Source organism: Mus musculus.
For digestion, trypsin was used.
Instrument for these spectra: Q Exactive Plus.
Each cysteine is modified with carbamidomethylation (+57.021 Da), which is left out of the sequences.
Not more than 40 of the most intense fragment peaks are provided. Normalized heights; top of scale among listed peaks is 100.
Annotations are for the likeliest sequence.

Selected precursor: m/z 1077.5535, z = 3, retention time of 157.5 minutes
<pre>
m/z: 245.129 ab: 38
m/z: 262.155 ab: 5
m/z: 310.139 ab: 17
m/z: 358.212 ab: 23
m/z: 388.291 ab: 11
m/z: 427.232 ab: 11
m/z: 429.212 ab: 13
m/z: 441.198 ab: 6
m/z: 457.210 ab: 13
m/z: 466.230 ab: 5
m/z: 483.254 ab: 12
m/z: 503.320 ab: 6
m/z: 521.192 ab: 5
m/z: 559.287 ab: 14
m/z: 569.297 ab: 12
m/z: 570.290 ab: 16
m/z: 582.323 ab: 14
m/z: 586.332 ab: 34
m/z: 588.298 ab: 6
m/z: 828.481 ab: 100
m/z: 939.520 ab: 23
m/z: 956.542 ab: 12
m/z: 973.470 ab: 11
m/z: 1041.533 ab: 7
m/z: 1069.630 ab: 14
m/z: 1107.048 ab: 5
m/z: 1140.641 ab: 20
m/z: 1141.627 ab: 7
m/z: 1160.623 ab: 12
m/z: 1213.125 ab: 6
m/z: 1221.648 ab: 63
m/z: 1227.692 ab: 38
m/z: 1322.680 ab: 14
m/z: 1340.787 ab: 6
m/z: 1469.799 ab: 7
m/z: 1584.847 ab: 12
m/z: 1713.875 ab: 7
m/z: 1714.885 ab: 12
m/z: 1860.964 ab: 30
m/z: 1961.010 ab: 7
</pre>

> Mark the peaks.
388.291 -> y3, 503.320 -> y4, 828.481 -> y7, 956.542 -> y8, 1069.630 -> y9, 1140.641 -> y10, 1227.692 -> y11, 1340.787 -> y12, 1469.799 -> y13, 1584.847 -> y14, 1713.875 -> y15, 1860.964 -> y16, 1221.648 -> y22²⁺, 588.298 -> b5, 939.520 -> y8-NH3, 1213.125 -> y22-NH3²⁺, 310.139 -> b3-H2O, 457.210 -> b4-H2O, 570.290 -> b5-H2O, 245.129 -> internal-PF, 358.212 -> internal-PFL, 441.198 -> internal-PEVD, 483.254 -> internal-PGTNL, 559.287 -> internal-PFLSN, 569.297 -> internal-PEVDK, 582.323 -> internal-PGTNLV, 1714.885 -> y15 isotope

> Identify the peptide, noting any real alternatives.
ETPFLSNPGTNLVFEDEISALQPEVDKLK
Posterior probability: 99%
Also possible: none in contention